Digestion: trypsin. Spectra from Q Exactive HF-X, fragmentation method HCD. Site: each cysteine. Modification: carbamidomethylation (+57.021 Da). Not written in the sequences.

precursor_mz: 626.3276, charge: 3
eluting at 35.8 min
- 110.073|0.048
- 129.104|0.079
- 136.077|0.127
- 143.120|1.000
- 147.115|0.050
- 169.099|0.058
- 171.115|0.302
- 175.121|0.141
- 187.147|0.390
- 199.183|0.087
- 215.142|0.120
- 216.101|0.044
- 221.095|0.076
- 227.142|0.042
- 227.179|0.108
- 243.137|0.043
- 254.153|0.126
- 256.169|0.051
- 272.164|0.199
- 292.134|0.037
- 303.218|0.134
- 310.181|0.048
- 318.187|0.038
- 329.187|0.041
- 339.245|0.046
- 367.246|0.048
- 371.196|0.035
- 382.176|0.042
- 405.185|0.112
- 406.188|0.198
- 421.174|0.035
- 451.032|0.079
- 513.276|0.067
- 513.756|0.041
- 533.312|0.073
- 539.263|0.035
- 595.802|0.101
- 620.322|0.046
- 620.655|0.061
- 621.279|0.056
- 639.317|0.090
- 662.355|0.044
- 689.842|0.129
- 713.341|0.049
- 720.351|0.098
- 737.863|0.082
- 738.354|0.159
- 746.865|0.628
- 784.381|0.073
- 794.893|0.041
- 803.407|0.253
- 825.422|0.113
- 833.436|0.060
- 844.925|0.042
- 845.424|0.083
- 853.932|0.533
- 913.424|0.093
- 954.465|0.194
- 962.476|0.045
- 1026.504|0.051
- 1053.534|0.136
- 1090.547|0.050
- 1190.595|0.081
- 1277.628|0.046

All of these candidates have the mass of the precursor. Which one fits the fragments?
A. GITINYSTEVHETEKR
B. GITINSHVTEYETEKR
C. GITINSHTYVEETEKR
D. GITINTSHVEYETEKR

Candidate D: GITINTSHVEYETEKR.

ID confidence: 99%
Matched peaks: a2 (143.120), y12++ (746.865), y14++ (853.932), int IT-CO (187.147), b2 (171.115), y13++ (803.407), b3 (272.164), y7 (954.465), y12-NH3++ (738.354), y1 (175.121), y8 (1053.534), y2 (303.218), y11++ (689.842), imm Y (136.077), b3-H2O (254.153), int IT (215.142), y6 (825.422), y9++ (595.802), y10++ (639.317), y14-NH3++ (845.424), y12-H2O++ (737.863), y9 (1190.595), y4 (533.312), p-NH3+++ (620.655), imm H (110.073), p-H2O+++ (620.322), y10 (1277.628), int NT (216.101), y5 (662.355), y14-H2O++ (844.925), y13-NH3++ (794.893), int TIN (329.187)